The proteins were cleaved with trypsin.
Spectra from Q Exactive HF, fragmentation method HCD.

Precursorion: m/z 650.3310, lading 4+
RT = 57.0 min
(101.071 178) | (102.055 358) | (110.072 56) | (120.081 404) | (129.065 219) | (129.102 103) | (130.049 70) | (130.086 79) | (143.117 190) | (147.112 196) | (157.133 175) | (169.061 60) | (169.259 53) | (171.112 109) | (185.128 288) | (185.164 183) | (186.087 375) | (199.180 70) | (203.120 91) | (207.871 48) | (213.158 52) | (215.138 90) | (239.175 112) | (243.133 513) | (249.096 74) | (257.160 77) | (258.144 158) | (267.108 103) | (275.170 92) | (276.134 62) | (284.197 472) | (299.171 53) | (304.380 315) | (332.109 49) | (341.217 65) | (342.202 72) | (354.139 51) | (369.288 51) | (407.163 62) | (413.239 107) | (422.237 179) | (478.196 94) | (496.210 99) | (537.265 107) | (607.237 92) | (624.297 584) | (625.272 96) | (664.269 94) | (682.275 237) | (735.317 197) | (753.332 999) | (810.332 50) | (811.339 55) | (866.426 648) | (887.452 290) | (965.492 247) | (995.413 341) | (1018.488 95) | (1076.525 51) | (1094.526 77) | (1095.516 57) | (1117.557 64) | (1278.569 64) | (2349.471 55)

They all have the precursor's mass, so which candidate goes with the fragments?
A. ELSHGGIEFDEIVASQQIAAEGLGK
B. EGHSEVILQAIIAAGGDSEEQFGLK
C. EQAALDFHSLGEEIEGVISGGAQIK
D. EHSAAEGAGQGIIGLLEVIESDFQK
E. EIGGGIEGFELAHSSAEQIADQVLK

D, which is EHSAAEGAGQGIIGLLEVIESDFQK.

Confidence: very high
Explained peaks: 101.071 Imm-Q | 102.055 a1 | 110.072 Imm-H | 120.081 Imm-F | 129.065 int GA | 129.102 y1-H2O | 130.086 y1-NH3 | 143.117 int GI-CO | 147.112 y1 | 171.112 int GI | 185.164 int VI-CO | 186.087 int GQ | 213.158 int VI | 215.138 int LE-CO | 243.133 int LE | 249.096 b2-H2O | 257.160 y2-H2O | 258.144 y2-NH3 | 267.108 b2 | 275.170 y2 | 276.134 int FQ | 284.197 int GII | 299.171 int QGI | 332.109 int ESD | 341.217 int GIIG | 342.202 int LEV | 354.139 b3 | 407.163 b4-H2O | 413.239 int GLLE | 422.237 y3 | 478.196 b5-H2O | 496.210 b5 | 537.265 y4 | 607.237 b6-H2O | 624.297 y5 | 664.269 b7-H2O | 682.275 b7 | 753.332 y6 | 810.332 b9 | 866.426 y7 | 965.492 y8 | 995.413 b11 | 1076.525 y9-H2O | 1094.526 y9